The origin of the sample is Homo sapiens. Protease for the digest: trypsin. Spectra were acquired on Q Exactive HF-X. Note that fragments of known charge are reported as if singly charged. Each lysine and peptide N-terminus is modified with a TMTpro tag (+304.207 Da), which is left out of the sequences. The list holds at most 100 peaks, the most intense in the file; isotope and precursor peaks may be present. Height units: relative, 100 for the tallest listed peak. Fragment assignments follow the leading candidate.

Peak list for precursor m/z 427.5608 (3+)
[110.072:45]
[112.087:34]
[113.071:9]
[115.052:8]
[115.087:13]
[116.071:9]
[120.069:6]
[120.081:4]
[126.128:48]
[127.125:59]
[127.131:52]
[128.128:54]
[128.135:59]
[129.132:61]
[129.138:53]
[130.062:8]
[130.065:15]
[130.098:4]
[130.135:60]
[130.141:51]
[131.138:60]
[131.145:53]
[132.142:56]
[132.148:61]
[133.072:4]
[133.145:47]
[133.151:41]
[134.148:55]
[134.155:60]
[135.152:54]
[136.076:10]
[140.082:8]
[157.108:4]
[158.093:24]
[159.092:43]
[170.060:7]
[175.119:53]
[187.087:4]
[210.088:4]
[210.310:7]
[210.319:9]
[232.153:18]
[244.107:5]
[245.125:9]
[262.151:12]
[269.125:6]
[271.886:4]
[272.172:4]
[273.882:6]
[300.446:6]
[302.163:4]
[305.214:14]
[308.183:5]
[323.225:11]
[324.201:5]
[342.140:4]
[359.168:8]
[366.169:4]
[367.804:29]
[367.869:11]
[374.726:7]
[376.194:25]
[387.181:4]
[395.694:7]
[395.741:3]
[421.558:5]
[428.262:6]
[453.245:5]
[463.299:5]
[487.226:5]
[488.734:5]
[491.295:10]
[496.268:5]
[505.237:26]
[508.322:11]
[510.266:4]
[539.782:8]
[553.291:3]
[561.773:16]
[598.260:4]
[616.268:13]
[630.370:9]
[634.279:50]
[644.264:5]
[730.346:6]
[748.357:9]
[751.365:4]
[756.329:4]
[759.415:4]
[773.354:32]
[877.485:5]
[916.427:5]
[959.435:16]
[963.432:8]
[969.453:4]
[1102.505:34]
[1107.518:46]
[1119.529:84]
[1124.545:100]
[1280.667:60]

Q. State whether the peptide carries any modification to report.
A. None to report.

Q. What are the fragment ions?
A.
m/z 175.119: y1 +R
m/z 262.151: y2 +S
m/z 376.194: y3 +N
m/z 505.237: y4 +E
m/z 634.279: y5 +E
m/z 395.694: y6(2+) +R
m/z 491.295: b1 +W
m/z 324.201: b2(2+) +R
m/z 453.245: b4(2+) +EE
m/z 510.266: b5(2+) +N
m/z 157.108: y1-18
m/z 158.093: y1-17
m/z 245.125: y2-17
m/z 359.168: y3-17
m/z 487.226: y4-18
m/z 616.268: y5-18
m/z 773.354: y6-17
m/z 387.181: y6-17(2+)
m/z 630.370: b2-17
m/z 759.415: b3-17
m/z 463.299: a1
m/z 421.558: precursor-18(3+)
m/z 1280.667: precursor
m/z 112.087: imm R-17
m/z 159.092: imm W
m/z 305.214: tag ion
m/z 126.128: reporter ion
m/z 127.125: reporter ion
m/z 127.131: reporter ion
m/z 128.128: reporter ion
m/z 128.135: reporter ion
m/z 129.132: reporter ion
m/z 129.138: reporter ion
m/z 130.135: reporter ion
m/z 130.141: reporter ion
m/z 131.138: reporter ion
m/z 131.145: reporter ion
m/z 132.142: reporter ion
m/z 132.148: reporter ion
m/z 133.145: reporter ion
m/z 133.151: reporter ion
m/z 134.148: reporter ion
m/z 134.155: reporter ion
m/z 135.152: reporter ion

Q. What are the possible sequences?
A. WREENSR
Estimated probability: 0.99

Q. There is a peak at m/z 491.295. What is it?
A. It is b1 at m/z 491.295: the first residue (W), charge 1+.

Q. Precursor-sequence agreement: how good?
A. The error is +0.9 ppm relative to the theoretical m/z of 427.5604.